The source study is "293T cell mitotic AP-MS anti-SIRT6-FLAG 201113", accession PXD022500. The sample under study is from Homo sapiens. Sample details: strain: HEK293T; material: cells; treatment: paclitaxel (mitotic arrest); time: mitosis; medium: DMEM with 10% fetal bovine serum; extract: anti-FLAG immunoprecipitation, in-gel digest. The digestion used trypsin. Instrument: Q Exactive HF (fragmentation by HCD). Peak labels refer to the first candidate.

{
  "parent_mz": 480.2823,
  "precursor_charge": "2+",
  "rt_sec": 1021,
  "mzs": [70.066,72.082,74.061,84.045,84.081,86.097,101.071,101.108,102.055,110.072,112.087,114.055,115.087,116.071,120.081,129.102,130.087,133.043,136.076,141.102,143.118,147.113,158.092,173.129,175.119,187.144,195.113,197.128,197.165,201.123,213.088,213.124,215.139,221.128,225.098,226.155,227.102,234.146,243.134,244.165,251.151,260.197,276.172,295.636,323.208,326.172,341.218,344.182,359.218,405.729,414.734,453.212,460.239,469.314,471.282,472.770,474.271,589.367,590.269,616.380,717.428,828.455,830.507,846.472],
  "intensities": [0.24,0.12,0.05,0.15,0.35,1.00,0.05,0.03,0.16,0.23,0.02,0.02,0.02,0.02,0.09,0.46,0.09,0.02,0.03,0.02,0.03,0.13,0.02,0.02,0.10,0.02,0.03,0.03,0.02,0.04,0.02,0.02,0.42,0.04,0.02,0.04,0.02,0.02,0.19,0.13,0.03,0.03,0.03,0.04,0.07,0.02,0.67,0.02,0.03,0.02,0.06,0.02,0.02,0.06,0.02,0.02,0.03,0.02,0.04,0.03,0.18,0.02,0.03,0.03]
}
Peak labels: [(70.066, "imm(P)"), (74.061, "imm(T)"), (84.045, "imm(E-H2O)"), (84.081, "imm(K-NH3)"), (86.097, "imm(L/I)"), (101.108, "imm(K)"), (102.055, "imm(E)"), (120.081, "imm(F)"), (129.102, "y1-H2O"), (130.087, "y1-NH3"), (147.113, "y1"), (195.113, "int. PP"), (215.139, "a2"), (226.155, "y2-H2O"), (243.134, "b2"), (244.165, "y2"), (276.172, "int. FK"), (323.208, "y3-H2O"), (326.172, "b3-H2O"), (341.218, "y3"), (344.182, "b3"), (359.218, "y6^2"), (414.734, "y7-H2O^2"), (469.314, "y4"), (474.271, "int. TFKP"), (616.380, "y5"), (717.428, "y6"), (828.455, "y7-H2O"), (846.472, "y7")]
Possible identities:
1. LETFKPPK, 99%
Elemental formula: C46H74N10O12
Calculated monoisotopic mass: 958.5488 Da
Matched intensity: 78%
From protein: U3 small nucleolar RNA-associated protein 25 homolog (UTP25, Q68CQ4)
Protein's organism: Homo sapiens